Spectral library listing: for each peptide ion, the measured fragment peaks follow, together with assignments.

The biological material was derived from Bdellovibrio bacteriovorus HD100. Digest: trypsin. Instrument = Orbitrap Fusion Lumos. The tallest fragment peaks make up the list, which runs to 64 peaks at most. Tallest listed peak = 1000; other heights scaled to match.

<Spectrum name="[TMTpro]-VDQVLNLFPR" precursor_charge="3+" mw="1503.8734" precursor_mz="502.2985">
<mz>120.080 149.044 167.055 226.811 226.827 230.076 239.094 245.076 255.145 272.171 281.050 281.168 299.061 302.097 309.680 341.016 341.108 344.975 357.246 358.189 359.027 359.119 376.250 402.213 404.281 415.035 419.239 420.242 422.709 433.271 451.318 476.313 477.050 504.308 517.366 519.308 532.322 536.336 561.329 618.350 619.368 629.335 646.365 647.366 733.377 733.457 745.397 746.434 759.445 834.422 860.523 862.419 920.934 933.450 1074.784 1404.499</mz>
<intensity>56 108 178 193 457 167 73 159 103 75 107 202 747 47 51 37 45 229 46 40 135 53 191 36 143 273 33 43 91 182 39 46 38 602 65 206 90 93 283 430 62 35 264 397 1000 55 50 156 121 77 29 375 34 28 26 30</intensity>
<annotation>"immonium F" "" "" "" "" "" "" "" "y2-NH3" "y2" "" "" "" "" "" "" "" "" "" "" "" "" "" "y3-NH3" "b1" "" "y3" "" "" "" "" "" "" "" "" "b2" "y4" "" "" "" "a3" "y5-NH3" "y5" "b3" "" "" "" "b4" "y6" "" "" "" "" "" "" ""</annotation>
</Spectrum>
Probability correct: 99%

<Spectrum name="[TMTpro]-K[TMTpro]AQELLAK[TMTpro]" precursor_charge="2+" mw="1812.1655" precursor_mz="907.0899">
<mz>226.815 226.831 230.170 232.177 233.180 305.214 388.287 451.320 522.357 533.833 589.871 590.373 635.440 646.414 646.915 682.434 709.520 737.517 745.410 748.524 755.486 808.555 877.563 878.568 898.586 936.613 988.610 1005.616 1006.628 1018.599 1023.615 1065.654 1076.666 1077.668 1131.682 1132.685 1134.698 1178.736 1179.741 1202.721 1206.742 1208.739 1264.837 1291.822 1292.824 1292.998 1348.838 1355.843 1362.856 1363.863 1380.878 1381.872 1491.905 1508.964 1509.963 1582.002 1584.015 1585.005 1636.013 1652.038 1653.043 1656.046 1657.047 1659.054</mz>
<intensity>222 154 185 53 65 149 79 330 326 32 33 63 136 55 90 61 63 382 34 118 78 126 52 95 111 137 35 53 69 47 29 199 97 188 35 35 46 187 245 54 43 42 44 146 301 35 32 34 119 279 32 46 38 35 80 98 50 144 61 178 981 211 1000 827</intensity>
<annotation>"" "" "" "" "" "intact tag" "" "y1" "y2" "" "b5++" "" "y3" "b6++" "" "" "a1" "b1" "" "y4" "" "b2" "y5" "" "" "b3" "" "y6" "" "" "" "b4" "y7" "" "" "" "" "b5" "b5 13C" "" "" "" "" "b6" "" "" "" "" "b7" "" "" "" "" "" "" "" "" "" "" "" "" "" "" ""</annotation>
</Spectrum>
Probability correct: 99%

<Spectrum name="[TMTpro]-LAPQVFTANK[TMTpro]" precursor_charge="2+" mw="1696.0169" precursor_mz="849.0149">
<mz>226.813 226.829 230.169 232.176 281.447 305.214 325.187 388.287 390.302 418.296 451.318 461.339 477.609 489.334 565.363 579.888 609.926 636.398 686.451 702.344 714.445 737.441 745.410 806.398 813.513 816.937 884.511 960.585 983.581 1047.554 1061.625 1077.518 1132.660 1155.917 1208.698 1246.689 1279.734 1464.845 1535.889 1536.890 1537.709 1539.895 1541.733 1542.914 1555.443</mz>
<intensity>492 521 145 66 50 190 68 82 234 881 199 65 53 1000 217 52 54 236 54 64 145 273 95 61 198 121 271 147 146 83 100 65 77 63 443 73 177 70 171 364 86 165 219 84 67</intensity>
<annotation>"" "" "" "" "" "intact tag" "int PQV" "" "a1" "b1" "y1" "a2" "" "b2" "y2" "" "" "y3" "a4" "" "b4" "y4" "" "" "b5" "" "y5" "b6" "y6" "" "b7" "" "b8" "" "y8" "b9" "y9" "" "" "" "" "" "" "" ""</annotation>
</Spectrum>
Probability correct: 99%

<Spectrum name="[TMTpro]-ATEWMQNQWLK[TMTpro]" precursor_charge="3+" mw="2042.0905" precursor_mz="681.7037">
<mz>159.092 225.098 226.082 226.815 226.831 230.170 233.180 243.108 260.106 272.175 299.061 305.214 353.156 354.141 367.232 371.167 374.150 376.252 388.288 396.714 429.188 431.272 451.320 461.305 462.735 477.299 478.169 563.403 564.404 574.776 578.347 583.285 588.331 603.362 603.862 606.341 639.302 647.312 676.895 677.398 703.428 750.485 750.926 764.425 774.475 792.421 794.414 861.514 878.543 886.555 895.465 905.449 923.461 940.489 992.582 1023.527 1051.516 1165.565 1184.650 1201.674 1202.675 1205.684 1207.692 1293.624</mz>
<intensity>322 41 95 202 116 83 38 109 60 34 38 80 59 56 43 45 36 154 56 72 32 37 1000 31 36 131 44 34 941 36 81 45 43 57 88 765 40 57 50 103 71 303 102 168 85 844 78 46 38 128 47 30 318 65 42 31 131 45 30 172 277 240 141 32</intensity>
<annotation>"immonium W" "" "" "" "" "" "" "int QN" "int MQ" "" "" "intact tag" "" "" "y3-NH3++" "int QNQ" "int MQN" "b1" "" "" "int NQW" "" "y1" "" "" "b2" "" "" "y2" "" "a3" "" "b3-H2O" "" "" "b3" "" "" "" "" "" "y3" "" "a4" "" "b4" "" "y4-NH3" "y4" "" "a5" "b5-H2O" "b5" "" "y5" "a6" "b6" "b7" "" "" "" "" "" "b8"</annotation>
</Spectrum>
Probability correct: 99%